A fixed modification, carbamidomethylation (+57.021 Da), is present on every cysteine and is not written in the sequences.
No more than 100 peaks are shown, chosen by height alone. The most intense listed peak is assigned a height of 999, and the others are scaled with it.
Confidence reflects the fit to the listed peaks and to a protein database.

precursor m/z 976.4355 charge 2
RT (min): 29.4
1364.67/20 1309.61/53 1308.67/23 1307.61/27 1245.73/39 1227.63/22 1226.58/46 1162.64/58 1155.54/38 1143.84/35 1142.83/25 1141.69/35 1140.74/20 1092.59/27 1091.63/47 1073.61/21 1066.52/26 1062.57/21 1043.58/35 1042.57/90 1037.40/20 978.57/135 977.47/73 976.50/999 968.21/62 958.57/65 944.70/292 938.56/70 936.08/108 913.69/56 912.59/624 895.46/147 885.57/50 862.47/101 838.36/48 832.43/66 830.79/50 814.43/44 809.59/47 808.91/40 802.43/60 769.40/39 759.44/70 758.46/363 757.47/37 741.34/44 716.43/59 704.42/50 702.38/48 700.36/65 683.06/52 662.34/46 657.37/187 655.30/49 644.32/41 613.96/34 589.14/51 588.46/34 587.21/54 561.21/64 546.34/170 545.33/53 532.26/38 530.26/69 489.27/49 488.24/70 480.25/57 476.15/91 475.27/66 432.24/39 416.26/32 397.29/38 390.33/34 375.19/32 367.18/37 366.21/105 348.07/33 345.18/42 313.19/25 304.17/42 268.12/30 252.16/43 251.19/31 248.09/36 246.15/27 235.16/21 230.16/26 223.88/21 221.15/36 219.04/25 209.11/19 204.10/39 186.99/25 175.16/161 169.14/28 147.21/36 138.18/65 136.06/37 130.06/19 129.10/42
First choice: YGEGTAM[+15.9949]AIM[+15.9949]HPDNSVAR
ID confidence: very high
PTMs: oxidation on M7 and oxidation on M10
Fragment matches:
175.16 y1
221.15 b2
246.15 y2
345.18 y3
432.24 y4
480.25 a5
546.34 y5
561.21 b6-H2O
613.96 y11++
644.32 y6-NH3
741.34 y7-NH3
758.46 y7
759.44 y7 isotope
769.40 a8
895.46 y8
1042.57 y9
1043.58 y9 isotope
1155.54 y10
1226.58 y11
1227.63 y11 isotope

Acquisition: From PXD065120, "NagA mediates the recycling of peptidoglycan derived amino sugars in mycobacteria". The sample was sourced from Mycolicibacterium smegmatis. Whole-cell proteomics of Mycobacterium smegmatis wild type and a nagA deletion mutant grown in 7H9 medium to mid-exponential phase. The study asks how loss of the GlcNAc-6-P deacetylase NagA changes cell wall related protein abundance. Experimental condition: material: whole cells; medium: Middlebrook 7H9; time: mid-exponential phase (OD600 0.8); genotype: nagA deletion mutant. Proteins were subjected to digestion with trypsin. Instrument of acquisition: Orbitrap Fusion. MS2 resolution: low (0.5 m/z tolerance).